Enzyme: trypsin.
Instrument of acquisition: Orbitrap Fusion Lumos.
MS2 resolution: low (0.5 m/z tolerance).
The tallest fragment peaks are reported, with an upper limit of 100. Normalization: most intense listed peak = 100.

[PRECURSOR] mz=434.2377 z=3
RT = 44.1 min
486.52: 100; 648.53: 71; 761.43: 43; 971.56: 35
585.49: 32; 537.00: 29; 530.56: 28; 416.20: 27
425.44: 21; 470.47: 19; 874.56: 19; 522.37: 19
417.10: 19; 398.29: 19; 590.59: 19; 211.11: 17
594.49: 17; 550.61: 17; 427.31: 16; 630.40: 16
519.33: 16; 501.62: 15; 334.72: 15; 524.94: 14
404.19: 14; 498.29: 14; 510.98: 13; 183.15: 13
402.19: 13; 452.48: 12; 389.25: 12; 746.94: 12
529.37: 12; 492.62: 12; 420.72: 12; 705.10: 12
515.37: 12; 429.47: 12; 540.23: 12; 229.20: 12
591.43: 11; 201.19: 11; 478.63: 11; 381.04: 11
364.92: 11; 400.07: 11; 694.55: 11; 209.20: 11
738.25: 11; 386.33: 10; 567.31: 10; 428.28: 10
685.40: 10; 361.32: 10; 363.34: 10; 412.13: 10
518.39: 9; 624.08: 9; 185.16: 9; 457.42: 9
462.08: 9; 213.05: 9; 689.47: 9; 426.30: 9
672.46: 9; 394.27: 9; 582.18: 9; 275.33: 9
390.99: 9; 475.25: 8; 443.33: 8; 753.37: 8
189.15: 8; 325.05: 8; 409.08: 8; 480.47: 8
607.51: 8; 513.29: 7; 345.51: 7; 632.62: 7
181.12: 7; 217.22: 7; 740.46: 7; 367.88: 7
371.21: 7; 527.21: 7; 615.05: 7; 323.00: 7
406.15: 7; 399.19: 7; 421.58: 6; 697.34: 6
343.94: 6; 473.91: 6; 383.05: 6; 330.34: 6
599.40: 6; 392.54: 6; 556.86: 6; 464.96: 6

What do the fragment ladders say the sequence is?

For precursor m/z 434.2377 and charge 3+: neutral mass 1299.691 Da.

For the y series, read from the C-terminus and start from water plus a proton (19.018):
y2 275.33: +256.31 = tentatively K/Q + K/Q
y4 519.33: +244.00 = a gap consistent with D + E, or F + P, or L/I + M, or M(+15.99) + P
y5 648.53: +129.20 = E
y6 761.43: +112.90 = L/I
y7 874.56: +113.13 = L/I
y8 971.56: +97.00 = P
What remains between the final y ion and the whole peptide (MH+)? 329.14 = unidentified residues

b series, N-terminal end first, starting from the mass of a proton (1.007):
b2 229.20: +228.19 = a gap consistent with D + L/I, or E + V, or M + P, or N + N
b3 330.34: +101.14 = T
b4 427.31: +96.97 = P

So far the sequence reads [228.19]TPLLE[244.00][256.31], with masses in place of the unread parts. Any L could be I.

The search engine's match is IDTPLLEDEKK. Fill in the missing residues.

ID accounts for the 228.19 gap (calc. 228.111).
DE accounts for the 244.00 gap (calc. 244.070).
KK accounts for the 256.31 gap (calc. 256.190).
Whole peptide: calculated 1299.692 Da, measured 1299.691.

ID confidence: very high
Fragment annotation:
a2+: 201.19
b2+: 229.20
y2+: 275.33
b3+: 330.34
y3-H2O+: 386.33
b4+: 427.31
y8++: 486.52
y4+: 519.33
b5-H2O+: 522.37
y9++: 537.00
y10-H2O++: 585.49
y10++: 594.49
y5+: 648.53
y6+: 761.43
y7+: 874.56
y8+: 971.56